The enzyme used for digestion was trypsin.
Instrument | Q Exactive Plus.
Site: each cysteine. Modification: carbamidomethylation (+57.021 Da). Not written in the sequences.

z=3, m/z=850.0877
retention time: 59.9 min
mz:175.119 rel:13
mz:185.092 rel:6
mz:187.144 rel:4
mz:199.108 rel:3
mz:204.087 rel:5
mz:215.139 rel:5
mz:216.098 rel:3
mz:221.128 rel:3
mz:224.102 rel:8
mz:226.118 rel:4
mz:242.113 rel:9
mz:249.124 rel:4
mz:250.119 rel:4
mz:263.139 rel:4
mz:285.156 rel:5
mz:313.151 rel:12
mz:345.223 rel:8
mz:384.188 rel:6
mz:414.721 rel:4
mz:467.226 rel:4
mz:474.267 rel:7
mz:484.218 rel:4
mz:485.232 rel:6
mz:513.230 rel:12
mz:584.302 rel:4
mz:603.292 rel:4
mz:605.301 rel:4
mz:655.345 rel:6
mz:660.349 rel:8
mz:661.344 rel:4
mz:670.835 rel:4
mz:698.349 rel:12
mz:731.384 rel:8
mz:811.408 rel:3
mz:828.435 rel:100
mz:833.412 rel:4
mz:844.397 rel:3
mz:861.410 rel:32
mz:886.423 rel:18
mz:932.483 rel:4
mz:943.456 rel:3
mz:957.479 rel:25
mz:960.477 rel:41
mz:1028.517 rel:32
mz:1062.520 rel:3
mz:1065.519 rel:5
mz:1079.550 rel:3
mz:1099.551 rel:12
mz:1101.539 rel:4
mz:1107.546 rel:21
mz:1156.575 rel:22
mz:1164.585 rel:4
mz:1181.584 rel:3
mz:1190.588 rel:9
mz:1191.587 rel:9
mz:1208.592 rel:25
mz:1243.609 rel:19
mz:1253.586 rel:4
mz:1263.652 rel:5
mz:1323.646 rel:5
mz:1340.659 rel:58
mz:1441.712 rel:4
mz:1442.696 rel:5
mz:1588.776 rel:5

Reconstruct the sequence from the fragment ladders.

The precursor at m/z 850.0877 with charge 3+ has a neutral mass of 2547.241 Da.

We read the y series from the C-terminus, starting from water plus a proton (19.018):
y1 175.119: +156.101 = R
y3 345.223: +170.104 = perhaps A + V, or G + L/I (order unknown)
y4 474.267: +129.044 = E
y5 660.349: +186.082 = W
y6 731.384: +71.035 = A
y7 828.435: +97.051 = P
y8 957.479: +129.044 = E
y9 1028.517: +71.038 = A
y10 1099.551: +71.034 = A
y11 1156.575: +57.024 = G
y12 1243.609: +87.034 = S
y13 1340.659: +97.050 = P
y14 1441.712: +101.053 = T
y15 1588.776: +147.064 = F
From: last y ion; to: whole peptide (MH+); difference: 959.47 = an unread stretch

For the b series, read from the N-terminus and start from a proton (1.007):
b? 584.302: +583.295 = an unread stretch
b? 698.349: +114.047 = N
b? 861.410: +163.061 = Y
b? 960.477: +99.067 = V
b? 1107.546: +147.069 = F
b? 1208.592: +101.046 = T

Result: [583.295 Da]NYVFTPSGAAEPAWE[170.104 Da]R, incomplete where a mass is shown.

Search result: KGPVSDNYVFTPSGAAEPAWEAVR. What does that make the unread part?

The gap of 583.295 is KGPVSD, calculated 583.297.
The gap of 170.104 is AV, calculated 170.106.
Its calculated mass is 2547.239 Da, and the precursor gives 2547.241.

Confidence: 0.99
Fragment matches: y7 at 828.435; y13 at 1340.659; b9 at 960.477; b8 at 861.410; y9 at 1028.517; b11 at 1208.592; y8 at 957.479; y11 at 1156.575; b10 at 1107.546; y12 at 1243.609; y1 at 175.119; int. PSGA at 313.151; b7 at 698.349; y10 at 1099.551; int. PVSDN at 513.230; b11-H2O+i at 1191.587; int. PSG at 242.113; b11-H2O at 1190.588; y3 at 345.223; int. PSG-H2O at 224.102; y6 at 731.384; y5 at 660.349; y4 at 474.267; int. PS at 185.092; int. PSGAA at 384.188; y13-NH3 at 1323.646; y15 at 1588.776; y13^2 at 670.835; y7^2 at 414.721; int. FT at 249.124; y14 at 1441.712; int. YV at 263.139; a9 at 932.483; int. EPAW at 484.218; a8 at 833.412; b6 at 584.302; y7-NH3 at 811.408; b9-NH3 at 943.456; a10 at 1079.550; int. TP at 199.108; int. SGA at 216.098; int. FT-CO at 221.128